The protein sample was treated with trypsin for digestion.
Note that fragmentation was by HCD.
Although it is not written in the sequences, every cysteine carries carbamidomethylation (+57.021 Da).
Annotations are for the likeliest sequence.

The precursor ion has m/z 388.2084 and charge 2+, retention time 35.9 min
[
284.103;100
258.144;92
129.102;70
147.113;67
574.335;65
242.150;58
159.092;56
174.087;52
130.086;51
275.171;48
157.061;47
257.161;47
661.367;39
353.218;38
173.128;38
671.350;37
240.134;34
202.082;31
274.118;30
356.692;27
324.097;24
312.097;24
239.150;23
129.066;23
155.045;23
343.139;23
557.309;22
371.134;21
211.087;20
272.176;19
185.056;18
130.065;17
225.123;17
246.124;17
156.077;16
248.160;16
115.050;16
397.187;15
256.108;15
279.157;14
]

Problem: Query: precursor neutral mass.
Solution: Applying (m/z − 1.00728) × 2 yields 774.402 Da.

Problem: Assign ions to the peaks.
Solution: 129.102 = y1-H2O | 130.086 = y1-NH3 | 147.113 = y1 | 159.092 = immonium W | 174.087 = a2 | 185.056 = b2-NH3 | 202.082 = b2 | 242.150 = LQ internal | 246.124 = SW-CO internal | 256.108 = SW-H2O internal | 257.161 = y2-H2O | 258.144 = y2-NH3 | 274.118 = SW internal | 275.171 = y2 | 279.157 = y4-NH3²⁺ | 371.134 = b3-NH3 | 557.309 = y4-NH3 | 574.335 = y4 | 661.367 = y5

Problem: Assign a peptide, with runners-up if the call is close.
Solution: NSWLQK
Posterior probability: 95%